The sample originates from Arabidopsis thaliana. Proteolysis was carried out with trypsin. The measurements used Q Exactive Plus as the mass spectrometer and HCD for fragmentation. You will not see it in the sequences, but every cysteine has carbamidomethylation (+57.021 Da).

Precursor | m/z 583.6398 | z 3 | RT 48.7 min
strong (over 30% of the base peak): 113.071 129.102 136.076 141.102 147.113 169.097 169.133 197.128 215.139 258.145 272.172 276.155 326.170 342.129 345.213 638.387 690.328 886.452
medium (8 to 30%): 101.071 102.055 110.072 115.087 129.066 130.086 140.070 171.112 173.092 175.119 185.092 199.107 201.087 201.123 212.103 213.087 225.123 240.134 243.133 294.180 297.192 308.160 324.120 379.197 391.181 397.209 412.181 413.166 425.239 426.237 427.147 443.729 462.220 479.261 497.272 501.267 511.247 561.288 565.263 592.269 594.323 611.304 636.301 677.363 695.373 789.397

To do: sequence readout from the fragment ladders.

The 3+ precursor at m/z 583.6398 corresponds to a neutral mass of 1747.898 Da.

Series: y; read from: C-terminus; start: water plus a proton (19.018):
y1 147.113: +128.095 = K
y2 276.155: +129.042 = E
y3 391.181: +115.026 = D
y4 462.220: +71.039 = A
y5 561.288: +99.068 = V
y6 690.328: +129.040 = E
y7 789.397: +99.069 = V
y8 886.452: +97.055 = P
Whole peptide (MH+) minus the last y ion: 862.45 = a gap, left open

b ladder, starting at 1.007 for a proton, read from the N-terminus:
b2 169.097: +168.090 = a gap that fits A + P (order open)
b3 240.134: +71.037 = A
b5 497.272: +257.138 = a gap that fits E + K, or R + T (order open)
b6 594.323: +97.051 = P
b7 695.373: +101.050 = T

Across the two ladders, b 695.373 to the complement of y 886.452: 168.09 = a gap that fits A + P (order open)

Reading, N- to C-terminus: [gap 168.090]A[gap 257.138]PT[gap 168.09]PVEVADEK (unresolved stretches are given as masses).

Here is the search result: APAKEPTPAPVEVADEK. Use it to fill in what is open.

- AP: calculated 168.090, observed 168.090
- KE: calculated 257.138, observed 257.138
- PA: calculated 168.090, observed 168.09
Total: 1747.899 Da calculated, 1747.898 Da from the precursor.

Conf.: confident
Ions assigned: 102.055 imm. E, 129.102 y1-18, 130.086 y1-17, 141.102 a2, 147.113 y1, 169.097 b2, 240.134 b3, 258.145 y2-18, 276.155 y2, 297.192 PAK internal, 308.160 PVE-18 internal, 326.170 PVE internal, 391.181 y3, 397.209 APVE internal, 425.239 PVEV internal, 426.237 PAKE internal, 443.729 y8^2, 462.220 y4, 479.261 b5-18, 497.272 b5, 561.288 y5, 594.323 b6, 611.304 PVEVAD internal, 677.363 b7-18, 690.328 y6, 695.373 b7, 789.397 y7, 886.452 y8